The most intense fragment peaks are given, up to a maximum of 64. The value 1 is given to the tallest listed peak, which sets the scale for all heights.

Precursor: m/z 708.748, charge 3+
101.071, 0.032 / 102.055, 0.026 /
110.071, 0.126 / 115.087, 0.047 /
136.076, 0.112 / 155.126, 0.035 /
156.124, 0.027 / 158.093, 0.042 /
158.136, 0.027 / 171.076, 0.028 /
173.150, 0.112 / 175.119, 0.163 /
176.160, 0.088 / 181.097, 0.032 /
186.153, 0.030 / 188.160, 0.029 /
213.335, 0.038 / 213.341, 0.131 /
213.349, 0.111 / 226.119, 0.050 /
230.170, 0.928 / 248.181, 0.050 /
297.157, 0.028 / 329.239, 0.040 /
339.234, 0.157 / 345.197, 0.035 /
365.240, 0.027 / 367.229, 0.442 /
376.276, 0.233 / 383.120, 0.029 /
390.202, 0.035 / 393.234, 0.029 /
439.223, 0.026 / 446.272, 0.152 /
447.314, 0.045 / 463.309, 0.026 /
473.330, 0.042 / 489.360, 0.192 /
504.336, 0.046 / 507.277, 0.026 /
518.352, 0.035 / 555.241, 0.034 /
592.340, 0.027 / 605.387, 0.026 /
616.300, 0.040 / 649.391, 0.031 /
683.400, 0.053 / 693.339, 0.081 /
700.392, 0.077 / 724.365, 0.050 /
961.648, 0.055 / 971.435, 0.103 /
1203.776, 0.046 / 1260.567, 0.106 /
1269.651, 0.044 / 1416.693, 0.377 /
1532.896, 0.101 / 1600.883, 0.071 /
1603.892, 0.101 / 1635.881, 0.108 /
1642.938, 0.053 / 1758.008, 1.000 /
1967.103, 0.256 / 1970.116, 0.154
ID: [TMT6plex]-HPQAEEIEK[TMT6plex]DIK[TMT6plex]
Confidence: 99%
Other possibilities: none close
Mods: a TMT 6/10/11-plex tag on the N-terminus, a TMT 6/10/11-plex tag on K9 and a TMT 6/10/11-plex tag on K12; Chemical formula: C86[13C]12H161N20[15N]3O28; Monoisotopic mass: 2123.2195 Da; Share of listed intensity explained: 54%; Bonds covered: 6 of 11; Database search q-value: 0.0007; From protein: Envoplakin (EVPL, Q92817); Residues: 109-120; Neutral mass: 2123.222 Da
Matched peaks:
imm. Q 101.071
imm. E 102.055
imm. H 110.071
tag ion 230.170
internal-PQA 297.157
a(1) 339.234
b(1) 367.229
y(1) 376.276
b(2)-H2O 446.272
y(2) 489.360
internal-PQAEE 555.241
b(3) 592.340
y(4) 961.648
y(6) 1203.776
y(9) 1532.896
b(10) 1635.881
y(10)-H2O 1642.938
y(11) 1758.008

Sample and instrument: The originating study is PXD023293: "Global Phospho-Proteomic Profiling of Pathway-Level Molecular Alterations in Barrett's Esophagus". The sample was sourced from Homo sapiens. The sample: material: esophageal biopsy; multiplexed: Barrett's esophagus, paired adjacent normal and non-Barrett's control biopsies. Cleaved with trypsin. Spectra were acquired on Q Exactive HF-X. These are deconvoluted peaks, so an ion of higher charge, the precursor included, can appear at its 1+ m/z.